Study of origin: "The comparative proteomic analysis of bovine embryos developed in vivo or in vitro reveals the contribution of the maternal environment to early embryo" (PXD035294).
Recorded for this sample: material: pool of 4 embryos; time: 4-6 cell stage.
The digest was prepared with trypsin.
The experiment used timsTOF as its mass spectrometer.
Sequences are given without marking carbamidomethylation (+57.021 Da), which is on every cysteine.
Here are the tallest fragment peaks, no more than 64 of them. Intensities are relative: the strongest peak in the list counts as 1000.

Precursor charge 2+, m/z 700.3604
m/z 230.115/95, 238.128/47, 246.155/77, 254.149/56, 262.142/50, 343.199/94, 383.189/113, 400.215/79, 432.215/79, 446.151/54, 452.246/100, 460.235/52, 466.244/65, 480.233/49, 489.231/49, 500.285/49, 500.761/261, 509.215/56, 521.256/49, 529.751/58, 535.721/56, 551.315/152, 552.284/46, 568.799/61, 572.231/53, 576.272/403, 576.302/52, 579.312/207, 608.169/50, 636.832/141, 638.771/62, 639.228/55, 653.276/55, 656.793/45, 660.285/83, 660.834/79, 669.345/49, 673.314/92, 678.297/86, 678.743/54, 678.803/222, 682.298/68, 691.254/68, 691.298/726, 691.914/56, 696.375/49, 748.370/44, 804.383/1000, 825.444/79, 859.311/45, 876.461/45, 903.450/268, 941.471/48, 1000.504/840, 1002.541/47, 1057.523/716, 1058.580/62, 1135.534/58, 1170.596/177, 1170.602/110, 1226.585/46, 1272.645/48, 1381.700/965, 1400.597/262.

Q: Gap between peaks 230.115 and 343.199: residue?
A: Peak-to-peak difference 113.084; matches leucine or isoleucine (L/I), residue mass 113.084.

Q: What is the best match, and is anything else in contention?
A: QTLGPVIDSGGEAR (confidence 0.99)

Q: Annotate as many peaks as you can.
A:
- y8, 804.383
- y10, 1000.504
- y7, 691.298
- y11, 1057.523
- y6, 576.272
- y9, 903.450
- y10++, 500.761
- b6-NH3, 579.312
- b4-NH3, 383.189
- y12, 1170.602
- b2, 230.115
- b3, 343.199
- b4, 400.215
- y4, 432.215
- y2, 246.155
- internal-GPV, 254.149

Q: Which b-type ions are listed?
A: b2, b3 and b4.

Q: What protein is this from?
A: Oxysterol-binding protein (OSBPL3, F1MLJ5), residues 496 to 509.